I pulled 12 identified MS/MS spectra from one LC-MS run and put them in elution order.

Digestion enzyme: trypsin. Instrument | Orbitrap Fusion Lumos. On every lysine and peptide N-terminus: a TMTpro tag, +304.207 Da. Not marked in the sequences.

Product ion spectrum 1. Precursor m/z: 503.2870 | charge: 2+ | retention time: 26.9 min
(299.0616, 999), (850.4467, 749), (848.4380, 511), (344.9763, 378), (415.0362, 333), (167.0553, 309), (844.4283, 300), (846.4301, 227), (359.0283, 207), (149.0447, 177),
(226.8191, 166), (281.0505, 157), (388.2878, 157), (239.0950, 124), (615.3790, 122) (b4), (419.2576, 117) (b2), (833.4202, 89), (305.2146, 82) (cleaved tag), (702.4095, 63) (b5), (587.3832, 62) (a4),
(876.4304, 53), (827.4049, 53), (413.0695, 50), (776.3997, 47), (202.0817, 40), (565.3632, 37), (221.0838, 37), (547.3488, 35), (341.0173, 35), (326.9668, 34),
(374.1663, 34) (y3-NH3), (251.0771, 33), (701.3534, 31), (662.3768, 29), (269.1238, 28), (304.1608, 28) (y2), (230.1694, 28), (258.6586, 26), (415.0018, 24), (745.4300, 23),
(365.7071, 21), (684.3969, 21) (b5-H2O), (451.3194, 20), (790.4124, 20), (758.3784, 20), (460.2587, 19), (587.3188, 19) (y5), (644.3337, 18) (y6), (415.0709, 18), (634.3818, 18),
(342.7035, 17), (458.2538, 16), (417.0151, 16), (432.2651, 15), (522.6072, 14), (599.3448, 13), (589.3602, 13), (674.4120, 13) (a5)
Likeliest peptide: GGPVSER (fairly confident, 90%)
Mods: only the fixed ones | Monoisotopic mass: 1004.5575 Da | Bonds covered: 4 of 6

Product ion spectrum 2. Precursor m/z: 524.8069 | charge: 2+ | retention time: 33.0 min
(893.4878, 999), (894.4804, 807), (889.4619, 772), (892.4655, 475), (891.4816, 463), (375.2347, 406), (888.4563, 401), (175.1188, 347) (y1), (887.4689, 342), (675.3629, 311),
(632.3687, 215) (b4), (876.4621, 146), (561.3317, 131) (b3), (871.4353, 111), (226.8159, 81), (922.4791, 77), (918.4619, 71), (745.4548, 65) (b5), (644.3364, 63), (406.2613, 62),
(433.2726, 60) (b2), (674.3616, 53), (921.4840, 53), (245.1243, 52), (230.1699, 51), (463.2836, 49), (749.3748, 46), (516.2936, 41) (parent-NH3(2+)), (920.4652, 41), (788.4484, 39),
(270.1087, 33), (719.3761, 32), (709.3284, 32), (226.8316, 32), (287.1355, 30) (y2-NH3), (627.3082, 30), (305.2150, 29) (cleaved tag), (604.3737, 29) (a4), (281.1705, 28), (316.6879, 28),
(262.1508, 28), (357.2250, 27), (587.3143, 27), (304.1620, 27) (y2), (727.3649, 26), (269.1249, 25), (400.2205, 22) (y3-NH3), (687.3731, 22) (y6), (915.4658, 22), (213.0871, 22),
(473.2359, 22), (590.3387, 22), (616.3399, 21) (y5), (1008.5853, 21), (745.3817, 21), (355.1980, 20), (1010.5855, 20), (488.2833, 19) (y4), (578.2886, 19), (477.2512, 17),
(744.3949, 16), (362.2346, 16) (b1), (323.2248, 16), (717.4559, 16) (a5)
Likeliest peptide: GAQALER (fairly confident, 90%)
Mods: only the fixed ones | Monoisotopic mass: 1047.5997 Da | Bonds covered: 6 of 6
Probably co-isolated: TGPDISR (2+, m/z 525.30): 262.1508 [y2], 375.2347 [y3], 463.2836 [b2], 587.3143 [y5], 644.3364 [y6], 675.3629 [b4], 788.4484 [b5]

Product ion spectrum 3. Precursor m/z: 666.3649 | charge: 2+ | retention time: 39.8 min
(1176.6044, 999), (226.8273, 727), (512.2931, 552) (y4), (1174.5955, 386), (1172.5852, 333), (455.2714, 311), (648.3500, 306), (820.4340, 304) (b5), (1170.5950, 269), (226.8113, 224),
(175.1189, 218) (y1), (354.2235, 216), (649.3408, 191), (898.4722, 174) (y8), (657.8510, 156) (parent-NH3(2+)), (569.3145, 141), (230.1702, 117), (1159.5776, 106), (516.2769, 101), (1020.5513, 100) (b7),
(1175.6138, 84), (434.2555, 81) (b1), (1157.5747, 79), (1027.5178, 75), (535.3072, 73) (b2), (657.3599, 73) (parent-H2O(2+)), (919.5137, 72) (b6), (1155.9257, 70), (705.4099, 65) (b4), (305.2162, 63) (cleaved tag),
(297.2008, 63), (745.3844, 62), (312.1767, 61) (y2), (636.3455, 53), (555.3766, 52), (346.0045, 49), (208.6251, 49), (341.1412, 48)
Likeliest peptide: ETLGDVTHR (confident, 99%)
Mods: only the fixed ones | Monoisotopic mass: 1330.7166 Da | Bonds covered: 7 of 8

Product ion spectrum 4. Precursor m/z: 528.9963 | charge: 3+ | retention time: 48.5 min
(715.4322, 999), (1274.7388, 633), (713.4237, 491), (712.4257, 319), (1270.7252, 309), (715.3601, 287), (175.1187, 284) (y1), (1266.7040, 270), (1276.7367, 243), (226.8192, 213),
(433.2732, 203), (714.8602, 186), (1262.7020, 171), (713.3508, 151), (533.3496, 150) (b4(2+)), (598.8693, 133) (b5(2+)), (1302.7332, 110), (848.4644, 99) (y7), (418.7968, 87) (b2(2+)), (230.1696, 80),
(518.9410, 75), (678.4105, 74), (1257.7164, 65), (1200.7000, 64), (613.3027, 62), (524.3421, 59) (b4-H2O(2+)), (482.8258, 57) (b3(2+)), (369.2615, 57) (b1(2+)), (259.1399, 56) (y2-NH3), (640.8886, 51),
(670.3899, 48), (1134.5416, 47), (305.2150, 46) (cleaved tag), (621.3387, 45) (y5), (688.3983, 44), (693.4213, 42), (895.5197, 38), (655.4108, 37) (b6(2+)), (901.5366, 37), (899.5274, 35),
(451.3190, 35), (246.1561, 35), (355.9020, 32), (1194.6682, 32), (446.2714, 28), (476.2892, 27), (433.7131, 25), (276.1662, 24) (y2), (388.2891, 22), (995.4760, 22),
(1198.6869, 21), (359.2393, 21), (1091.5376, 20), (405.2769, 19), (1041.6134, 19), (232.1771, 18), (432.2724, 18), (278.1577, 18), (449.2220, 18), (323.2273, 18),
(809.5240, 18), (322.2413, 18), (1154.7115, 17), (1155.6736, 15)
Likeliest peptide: KVQTMITR (confident, 99%)
Mods: only the fixed ones | Monoisotopic mass: 1583.9678 Da | Bonds covered: 7 of 7

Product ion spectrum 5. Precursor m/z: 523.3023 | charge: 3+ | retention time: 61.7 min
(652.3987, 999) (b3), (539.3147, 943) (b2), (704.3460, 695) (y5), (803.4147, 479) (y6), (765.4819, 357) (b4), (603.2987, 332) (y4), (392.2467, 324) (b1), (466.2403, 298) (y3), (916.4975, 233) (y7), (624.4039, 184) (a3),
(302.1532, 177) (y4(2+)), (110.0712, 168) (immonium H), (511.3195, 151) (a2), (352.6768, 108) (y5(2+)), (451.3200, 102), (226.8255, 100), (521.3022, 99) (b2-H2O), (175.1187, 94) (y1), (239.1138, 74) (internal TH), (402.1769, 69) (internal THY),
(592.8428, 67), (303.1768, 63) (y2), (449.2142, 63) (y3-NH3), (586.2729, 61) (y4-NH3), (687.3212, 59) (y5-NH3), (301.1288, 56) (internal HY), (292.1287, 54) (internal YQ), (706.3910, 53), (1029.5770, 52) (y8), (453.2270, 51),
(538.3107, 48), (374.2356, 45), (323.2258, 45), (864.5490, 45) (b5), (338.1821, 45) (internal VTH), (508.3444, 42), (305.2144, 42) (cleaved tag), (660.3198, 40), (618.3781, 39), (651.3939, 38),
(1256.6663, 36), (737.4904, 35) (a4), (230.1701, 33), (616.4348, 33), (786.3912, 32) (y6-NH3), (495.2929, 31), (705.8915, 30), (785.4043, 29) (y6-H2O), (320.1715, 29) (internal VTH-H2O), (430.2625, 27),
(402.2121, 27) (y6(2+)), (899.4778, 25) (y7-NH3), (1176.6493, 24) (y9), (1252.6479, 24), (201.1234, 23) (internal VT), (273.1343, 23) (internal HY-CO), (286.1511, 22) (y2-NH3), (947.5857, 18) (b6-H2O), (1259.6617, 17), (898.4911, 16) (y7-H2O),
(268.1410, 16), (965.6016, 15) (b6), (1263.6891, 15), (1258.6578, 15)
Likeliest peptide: SFIIVTHYQR (confident, 99%)
Mods: only the fixed ones | Monoisotopic mass: 1566.8843 Da | Bonds covered: 9 of 9

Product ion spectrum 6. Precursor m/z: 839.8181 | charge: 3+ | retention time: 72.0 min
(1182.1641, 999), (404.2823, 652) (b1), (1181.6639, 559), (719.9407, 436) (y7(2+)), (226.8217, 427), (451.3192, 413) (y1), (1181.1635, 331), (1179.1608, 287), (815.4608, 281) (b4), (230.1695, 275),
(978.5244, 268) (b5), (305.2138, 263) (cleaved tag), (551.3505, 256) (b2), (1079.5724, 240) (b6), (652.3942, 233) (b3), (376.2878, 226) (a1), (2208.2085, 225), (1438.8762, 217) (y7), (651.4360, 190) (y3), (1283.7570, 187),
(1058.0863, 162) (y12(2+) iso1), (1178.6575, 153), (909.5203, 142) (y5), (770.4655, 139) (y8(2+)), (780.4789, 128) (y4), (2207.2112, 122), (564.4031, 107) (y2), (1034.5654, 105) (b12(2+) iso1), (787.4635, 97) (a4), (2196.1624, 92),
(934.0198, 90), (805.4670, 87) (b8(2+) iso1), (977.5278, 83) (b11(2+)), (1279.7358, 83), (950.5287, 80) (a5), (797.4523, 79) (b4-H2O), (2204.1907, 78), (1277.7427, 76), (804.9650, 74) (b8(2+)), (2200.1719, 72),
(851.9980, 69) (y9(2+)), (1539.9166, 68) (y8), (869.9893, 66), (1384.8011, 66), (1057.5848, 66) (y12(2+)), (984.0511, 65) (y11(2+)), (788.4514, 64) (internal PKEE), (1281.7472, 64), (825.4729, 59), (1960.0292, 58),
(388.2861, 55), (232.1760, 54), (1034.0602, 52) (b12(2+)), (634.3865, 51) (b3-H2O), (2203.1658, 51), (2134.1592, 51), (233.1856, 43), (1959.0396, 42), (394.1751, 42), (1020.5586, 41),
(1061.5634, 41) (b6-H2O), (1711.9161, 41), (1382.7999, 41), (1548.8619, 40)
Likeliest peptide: VFTYYTPKEESIK (confident, 99%)
Mods: only the fixed ones | Monoisotopic mass: 2516.4348 Da | Bonds covered: 11 of 12

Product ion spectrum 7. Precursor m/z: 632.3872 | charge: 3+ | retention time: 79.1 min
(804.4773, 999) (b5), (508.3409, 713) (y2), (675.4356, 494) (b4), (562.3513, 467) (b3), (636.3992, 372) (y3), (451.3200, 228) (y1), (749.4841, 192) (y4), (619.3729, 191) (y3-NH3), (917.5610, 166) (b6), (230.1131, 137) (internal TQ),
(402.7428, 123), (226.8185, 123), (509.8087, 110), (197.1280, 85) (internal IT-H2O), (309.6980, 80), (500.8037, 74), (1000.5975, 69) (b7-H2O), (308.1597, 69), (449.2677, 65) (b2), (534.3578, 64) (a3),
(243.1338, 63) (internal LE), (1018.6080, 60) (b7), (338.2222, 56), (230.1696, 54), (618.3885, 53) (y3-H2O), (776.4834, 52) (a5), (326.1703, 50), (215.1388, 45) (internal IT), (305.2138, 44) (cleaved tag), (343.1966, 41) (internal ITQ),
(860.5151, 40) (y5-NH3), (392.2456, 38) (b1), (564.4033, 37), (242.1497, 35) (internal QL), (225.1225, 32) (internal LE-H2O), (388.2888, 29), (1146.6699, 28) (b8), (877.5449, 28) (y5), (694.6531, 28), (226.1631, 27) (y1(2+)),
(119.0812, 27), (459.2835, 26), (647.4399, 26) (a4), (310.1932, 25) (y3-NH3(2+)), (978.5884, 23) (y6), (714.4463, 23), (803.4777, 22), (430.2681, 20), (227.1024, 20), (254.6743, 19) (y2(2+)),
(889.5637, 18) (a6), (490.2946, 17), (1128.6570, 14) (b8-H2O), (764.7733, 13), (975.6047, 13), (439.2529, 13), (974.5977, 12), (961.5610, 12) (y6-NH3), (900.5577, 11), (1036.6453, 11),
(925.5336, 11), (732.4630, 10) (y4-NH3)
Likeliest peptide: SGLLEITQLQGK (confident, 99%)
Mods: only the fixed ones | Monoisotopic mass: 1894.1385 Da | Bonds covered: 11 of 11

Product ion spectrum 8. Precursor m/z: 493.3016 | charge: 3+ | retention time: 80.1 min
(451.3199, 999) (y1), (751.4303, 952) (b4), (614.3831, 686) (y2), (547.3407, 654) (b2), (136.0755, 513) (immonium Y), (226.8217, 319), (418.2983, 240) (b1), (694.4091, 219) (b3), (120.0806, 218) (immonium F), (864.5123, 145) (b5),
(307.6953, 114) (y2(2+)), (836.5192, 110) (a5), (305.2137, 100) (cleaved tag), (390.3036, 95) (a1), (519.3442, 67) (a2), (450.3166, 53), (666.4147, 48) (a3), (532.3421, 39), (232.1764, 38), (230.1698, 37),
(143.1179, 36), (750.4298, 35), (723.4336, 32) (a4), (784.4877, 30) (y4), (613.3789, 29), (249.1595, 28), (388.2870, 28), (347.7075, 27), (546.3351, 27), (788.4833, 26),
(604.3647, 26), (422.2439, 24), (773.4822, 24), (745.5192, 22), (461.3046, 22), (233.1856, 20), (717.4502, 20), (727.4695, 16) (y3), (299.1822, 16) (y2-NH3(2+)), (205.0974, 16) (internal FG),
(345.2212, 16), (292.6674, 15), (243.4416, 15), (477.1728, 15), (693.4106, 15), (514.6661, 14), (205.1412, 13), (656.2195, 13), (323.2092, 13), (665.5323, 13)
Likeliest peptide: LEFGLYK (confident, 99%)
Mods: only the fixed ones | Monoisotopic mass: 1476.8837 Da | Bonds covered: 6 of 6

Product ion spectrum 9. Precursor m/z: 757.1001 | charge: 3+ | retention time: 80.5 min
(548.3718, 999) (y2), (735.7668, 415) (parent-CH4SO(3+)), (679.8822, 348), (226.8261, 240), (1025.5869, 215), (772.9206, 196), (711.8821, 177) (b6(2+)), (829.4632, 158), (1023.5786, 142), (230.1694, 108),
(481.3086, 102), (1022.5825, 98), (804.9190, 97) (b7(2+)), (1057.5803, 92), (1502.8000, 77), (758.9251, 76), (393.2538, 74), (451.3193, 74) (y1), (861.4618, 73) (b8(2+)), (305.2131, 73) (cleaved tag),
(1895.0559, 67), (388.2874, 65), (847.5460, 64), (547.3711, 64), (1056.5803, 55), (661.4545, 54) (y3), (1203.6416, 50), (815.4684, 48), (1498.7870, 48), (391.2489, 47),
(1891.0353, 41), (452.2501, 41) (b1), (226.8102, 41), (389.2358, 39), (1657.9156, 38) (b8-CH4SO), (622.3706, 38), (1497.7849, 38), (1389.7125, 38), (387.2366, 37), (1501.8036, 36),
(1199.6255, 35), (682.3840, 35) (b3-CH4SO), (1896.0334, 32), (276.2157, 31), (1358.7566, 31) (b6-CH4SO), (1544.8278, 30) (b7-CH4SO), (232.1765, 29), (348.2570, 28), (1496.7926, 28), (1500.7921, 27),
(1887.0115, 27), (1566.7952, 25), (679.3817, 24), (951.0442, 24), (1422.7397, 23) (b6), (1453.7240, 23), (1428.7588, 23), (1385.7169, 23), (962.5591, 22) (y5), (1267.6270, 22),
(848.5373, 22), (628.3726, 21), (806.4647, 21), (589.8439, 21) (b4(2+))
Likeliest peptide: M(ox)FFKEDWIPK (confident, 99%)
Mods: oxidation on M1 | Monoisotopic mass: 2268.2798 Da | Bonds covered: 7 of 9

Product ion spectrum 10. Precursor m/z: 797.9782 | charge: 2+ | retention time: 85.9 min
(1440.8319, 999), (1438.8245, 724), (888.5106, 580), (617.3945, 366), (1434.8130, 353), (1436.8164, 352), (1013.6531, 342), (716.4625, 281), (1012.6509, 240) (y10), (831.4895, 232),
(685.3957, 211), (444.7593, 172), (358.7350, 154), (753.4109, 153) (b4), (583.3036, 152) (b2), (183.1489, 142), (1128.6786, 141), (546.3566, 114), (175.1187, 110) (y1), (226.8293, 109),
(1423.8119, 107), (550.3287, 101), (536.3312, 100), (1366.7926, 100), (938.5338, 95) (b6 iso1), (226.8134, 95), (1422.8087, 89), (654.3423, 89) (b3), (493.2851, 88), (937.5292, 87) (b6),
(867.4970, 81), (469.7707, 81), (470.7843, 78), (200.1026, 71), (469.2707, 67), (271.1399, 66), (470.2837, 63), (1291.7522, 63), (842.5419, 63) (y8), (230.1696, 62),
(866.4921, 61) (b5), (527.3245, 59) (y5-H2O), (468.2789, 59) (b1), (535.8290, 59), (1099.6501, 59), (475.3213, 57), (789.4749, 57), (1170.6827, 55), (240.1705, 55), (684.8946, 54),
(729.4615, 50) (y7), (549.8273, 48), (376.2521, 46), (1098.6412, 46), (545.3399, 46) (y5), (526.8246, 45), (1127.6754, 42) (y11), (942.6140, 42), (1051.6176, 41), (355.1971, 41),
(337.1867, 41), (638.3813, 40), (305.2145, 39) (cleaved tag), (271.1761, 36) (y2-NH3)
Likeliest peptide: YDAVIALGTVIR (fairly confident, 90%)
Mods: only the fixed ones | Monoisotopic mass: 1593.9415 Da | Bonds covered: 8 of 11

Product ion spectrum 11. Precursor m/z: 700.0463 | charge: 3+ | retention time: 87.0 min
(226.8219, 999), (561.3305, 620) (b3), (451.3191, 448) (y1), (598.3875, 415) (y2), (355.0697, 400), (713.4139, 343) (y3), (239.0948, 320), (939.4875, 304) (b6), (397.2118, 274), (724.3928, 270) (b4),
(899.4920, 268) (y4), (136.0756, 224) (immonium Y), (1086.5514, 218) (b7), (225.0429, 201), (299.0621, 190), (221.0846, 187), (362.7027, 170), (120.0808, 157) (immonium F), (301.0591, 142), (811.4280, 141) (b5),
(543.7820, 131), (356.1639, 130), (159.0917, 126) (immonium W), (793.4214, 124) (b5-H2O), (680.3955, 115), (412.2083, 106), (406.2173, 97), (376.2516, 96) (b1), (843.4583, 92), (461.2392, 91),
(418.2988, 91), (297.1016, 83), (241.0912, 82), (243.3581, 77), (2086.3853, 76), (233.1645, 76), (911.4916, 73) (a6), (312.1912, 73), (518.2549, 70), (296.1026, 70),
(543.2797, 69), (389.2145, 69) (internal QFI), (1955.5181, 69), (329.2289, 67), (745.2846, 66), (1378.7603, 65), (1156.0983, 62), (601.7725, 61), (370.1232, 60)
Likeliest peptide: AGQYSQFIWDFK (confident, 99%)
Mods: only the fixed ones | Monoisotopic mass: 2097.1181 Da | Bonds covered: 10 of 11

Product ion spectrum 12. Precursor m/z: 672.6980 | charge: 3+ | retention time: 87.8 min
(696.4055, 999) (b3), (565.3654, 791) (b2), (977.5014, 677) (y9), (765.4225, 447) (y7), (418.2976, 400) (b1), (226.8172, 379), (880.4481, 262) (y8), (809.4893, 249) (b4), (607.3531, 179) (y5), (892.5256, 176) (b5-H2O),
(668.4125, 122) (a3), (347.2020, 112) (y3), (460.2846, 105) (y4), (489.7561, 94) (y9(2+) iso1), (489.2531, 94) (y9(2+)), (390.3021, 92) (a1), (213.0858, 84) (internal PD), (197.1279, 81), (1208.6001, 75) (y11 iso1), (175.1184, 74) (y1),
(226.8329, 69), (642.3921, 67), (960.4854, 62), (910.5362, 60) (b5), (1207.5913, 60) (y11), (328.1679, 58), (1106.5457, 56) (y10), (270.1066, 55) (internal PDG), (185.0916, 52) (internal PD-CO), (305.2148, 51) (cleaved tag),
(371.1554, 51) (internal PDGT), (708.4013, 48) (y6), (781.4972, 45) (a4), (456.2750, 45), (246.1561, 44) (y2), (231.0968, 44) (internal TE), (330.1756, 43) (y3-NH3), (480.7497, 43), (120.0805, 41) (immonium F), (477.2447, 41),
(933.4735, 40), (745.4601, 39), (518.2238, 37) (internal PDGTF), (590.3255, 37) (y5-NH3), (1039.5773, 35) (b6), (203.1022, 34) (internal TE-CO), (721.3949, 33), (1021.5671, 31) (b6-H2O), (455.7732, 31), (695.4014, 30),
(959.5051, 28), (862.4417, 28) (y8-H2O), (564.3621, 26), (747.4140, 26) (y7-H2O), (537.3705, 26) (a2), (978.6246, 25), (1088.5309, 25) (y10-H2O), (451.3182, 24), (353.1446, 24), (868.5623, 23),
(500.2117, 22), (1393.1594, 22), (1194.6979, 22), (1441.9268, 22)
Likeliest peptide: IFMITEPDGTFITAR (confident, 99%)
Mods: only the fixed ones | Monoisotopic mass: 2015.0722 Da | Bonds covered: 14 of 14